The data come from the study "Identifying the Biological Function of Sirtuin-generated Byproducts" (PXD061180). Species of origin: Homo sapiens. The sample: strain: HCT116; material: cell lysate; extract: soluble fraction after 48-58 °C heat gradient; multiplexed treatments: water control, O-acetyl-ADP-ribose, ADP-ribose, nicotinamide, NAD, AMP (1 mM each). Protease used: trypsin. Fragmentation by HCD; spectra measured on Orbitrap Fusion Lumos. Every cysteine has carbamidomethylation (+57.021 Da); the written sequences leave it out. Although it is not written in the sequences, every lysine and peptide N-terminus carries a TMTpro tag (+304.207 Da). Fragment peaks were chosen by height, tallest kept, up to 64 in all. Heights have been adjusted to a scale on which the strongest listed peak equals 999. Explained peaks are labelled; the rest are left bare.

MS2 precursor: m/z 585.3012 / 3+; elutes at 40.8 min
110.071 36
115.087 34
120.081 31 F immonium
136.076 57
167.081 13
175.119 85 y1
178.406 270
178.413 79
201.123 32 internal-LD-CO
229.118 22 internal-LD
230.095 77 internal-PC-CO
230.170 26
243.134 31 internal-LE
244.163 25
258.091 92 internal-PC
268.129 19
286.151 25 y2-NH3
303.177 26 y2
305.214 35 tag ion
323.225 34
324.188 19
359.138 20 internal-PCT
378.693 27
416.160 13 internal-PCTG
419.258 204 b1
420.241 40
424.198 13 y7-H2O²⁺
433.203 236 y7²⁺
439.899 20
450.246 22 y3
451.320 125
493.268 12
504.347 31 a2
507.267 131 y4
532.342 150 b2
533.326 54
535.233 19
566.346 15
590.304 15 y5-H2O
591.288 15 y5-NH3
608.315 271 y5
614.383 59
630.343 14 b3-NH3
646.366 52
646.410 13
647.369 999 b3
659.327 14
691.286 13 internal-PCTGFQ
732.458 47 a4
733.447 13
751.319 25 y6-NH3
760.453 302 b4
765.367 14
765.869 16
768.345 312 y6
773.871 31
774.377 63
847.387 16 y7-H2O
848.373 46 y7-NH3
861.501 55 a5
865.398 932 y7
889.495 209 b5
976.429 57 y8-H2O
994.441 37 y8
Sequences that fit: {"NLDLEPCTGFQR": "confident, 99%"}
Modified residues: only the fixed ones
Molecular formula: C69[13C]7H121N19[15N]2O24S
Calculated mass: 1752.8790 Da
Bond coverage: 11 of 11
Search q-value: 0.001
Organism: Homo sapiens